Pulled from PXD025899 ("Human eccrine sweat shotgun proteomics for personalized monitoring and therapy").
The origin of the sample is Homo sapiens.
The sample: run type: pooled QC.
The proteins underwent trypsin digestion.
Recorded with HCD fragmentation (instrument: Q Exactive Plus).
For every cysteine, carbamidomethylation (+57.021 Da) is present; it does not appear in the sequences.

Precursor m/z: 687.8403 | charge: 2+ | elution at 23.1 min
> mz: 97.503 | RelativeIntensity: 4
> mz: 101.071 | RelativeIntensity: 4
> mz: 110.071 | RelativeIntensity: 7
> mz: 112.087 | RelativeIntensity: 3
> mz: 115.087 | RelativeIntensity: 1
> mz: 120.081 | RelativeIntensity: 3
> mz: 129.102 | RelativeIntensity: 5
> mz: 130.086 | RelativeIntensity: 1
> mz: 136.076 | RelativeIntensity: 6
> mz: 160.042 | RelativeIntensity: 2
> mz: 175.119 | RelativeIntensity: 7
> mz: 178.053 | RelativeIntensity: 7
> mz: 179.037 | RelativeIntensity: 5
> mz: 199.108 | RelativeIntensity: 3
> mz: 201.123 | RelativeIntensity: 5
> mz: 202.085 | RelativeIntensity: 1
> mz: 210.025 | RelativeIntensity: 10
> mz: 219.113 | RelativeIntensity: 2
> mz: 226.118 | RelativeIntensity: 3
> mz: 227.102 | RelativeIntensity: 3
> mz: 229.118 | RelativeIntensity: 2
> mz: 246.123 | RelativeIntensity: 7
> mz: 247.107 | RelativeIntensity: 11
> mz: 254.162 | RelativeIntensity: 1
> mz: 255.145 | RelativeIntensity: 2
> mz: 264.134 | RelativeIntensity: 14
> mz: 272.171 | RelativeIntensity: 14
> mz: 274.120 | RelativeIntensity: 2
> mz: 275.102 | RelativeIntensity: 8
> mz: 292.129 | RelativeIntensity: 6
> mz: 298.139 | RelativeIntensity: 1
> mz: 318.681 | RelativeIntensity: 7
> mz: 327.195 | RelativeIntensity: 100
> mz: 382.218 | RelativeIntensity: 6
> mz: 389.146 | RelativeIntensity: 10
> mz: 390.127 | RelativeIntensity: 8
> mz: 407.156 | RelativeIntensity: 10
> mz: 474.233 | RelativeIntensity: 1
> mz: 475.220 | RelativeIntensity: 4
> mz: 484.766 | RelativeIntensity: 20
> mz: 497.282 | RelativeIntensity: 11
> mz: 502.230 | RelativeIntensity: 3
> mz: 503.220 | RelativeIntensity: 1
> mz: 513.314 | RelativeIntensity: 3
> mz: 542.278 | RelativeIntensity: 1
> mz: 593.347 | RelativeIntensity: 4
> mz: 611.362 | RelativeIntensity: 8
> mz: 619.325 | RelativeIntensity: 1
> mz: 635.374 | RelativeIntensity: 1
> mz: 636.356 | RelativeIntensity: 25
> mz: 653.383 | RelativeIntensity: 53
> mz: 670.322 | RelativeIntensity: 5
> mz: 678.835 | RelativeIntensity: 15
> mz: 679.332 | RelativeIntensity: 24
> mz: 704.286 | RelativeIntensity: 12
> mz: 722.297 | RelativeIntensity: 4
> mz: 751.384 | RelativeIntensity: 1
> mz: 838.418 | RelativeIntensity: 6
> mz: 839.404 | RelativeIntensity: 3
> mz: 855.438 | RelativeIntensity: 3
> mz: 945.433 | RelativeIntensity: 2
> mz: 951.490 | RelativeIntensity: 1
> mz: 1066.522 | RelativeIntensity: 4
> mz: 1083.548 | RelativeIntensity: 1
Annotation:
175.12  y1 +R
272.17  y2 +P
653.38  y5 +PQR
327.20  y5^2
855.44  y7 +SD
484.77  y8^2 +I
1083.55  y9 +D
542.28  y9^2
292.13  b2 +QY
407.16  b3 +D
722.30  b6 +ISD
254.16  y2-18
255.15  y2-17
636.36  y5-17
318.68  y5-17^2
751.38  y6-17
838.42  y7-17
1066.52  y9-17
274.12  b2-18
275.10  b2-17
389.15  b3-18
390.13  b3-17
502.23  b4-18
704.29  b6-18
101.07  a1
264.13  a2
678.84  precursor-18^2
679.33  precursor-17^2
201.12  int(IS)
226.12  int(PQ)
229.12  int(DI)
382.22  int(PQR)
112.09  Imm-R-17
136.08  Imm-Y
ID: QYDISDPQRPR
Probability correct: 99%
Matched intensity: 76% | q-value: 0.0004 | Species: Homo sapiens | Measured neutral mass: 1373.666 Da | Residues the ladder does not order: Q1-Y2, S5-D6, P7-R9